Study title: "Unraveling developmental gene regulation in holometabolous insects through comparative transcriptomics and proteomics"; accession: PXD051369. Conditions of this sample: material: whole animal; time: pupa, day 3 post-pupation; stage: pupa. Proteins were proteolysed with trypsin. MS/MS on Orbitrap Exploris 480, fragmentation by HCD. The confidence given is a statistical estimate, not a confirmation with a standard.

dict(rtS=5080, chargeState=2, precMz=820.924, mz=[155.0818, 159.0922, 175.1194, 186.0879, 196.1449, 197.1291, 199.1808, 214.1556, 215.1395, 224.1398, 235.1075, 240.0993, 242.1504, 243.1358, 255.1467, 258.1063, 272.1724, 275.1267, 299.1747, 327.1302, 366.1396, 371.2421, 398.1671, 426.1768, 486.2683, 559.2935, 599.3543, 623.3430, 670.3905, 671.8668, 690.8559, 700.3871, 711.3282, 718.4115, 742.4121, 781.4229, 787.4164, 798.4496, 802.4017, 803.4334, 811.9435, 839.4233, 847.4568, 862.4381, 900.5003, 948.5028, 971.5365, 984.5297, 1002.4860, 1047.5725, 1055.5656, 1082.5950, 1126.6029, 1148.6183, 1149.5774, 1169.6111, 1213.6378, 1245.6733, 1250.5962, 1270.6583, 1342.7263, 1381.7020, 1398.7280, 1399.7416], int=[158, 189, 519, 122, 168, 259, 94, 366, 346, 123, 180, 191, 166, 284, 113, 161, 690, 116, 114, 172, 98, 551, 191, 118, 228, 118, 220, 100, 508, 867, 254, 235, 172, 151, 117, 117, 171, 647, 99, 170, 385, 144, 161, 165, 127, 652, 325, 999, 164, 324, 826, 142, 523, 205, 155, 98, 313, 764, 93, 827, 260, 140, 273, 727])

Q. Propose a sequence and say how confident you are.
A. IEQGSAAWQALDVPR
Confidence: 99%

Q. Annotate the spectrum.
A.
- imm W, 159.09
- y1, 175.12
- internal-QG, 186.09
- internal-VP, 197.13
- a2, 215.14
- b2, 243.14
- y2-NH3, 255.15
- y2, 272.17
- y3, 371.24
- y4, 486.27
- y5, 599.35
- y6, 670.39
- y13-H2O 2+, 690.86
- y7-NH3, 781.42
- y7, 798.45
- y8, 984.53
- y9, 1055.57
- y10, 1126.60
- y11, 1213.64
- y12, 1270.66
- y13-NH3, 1381.70
- y13, 1398.73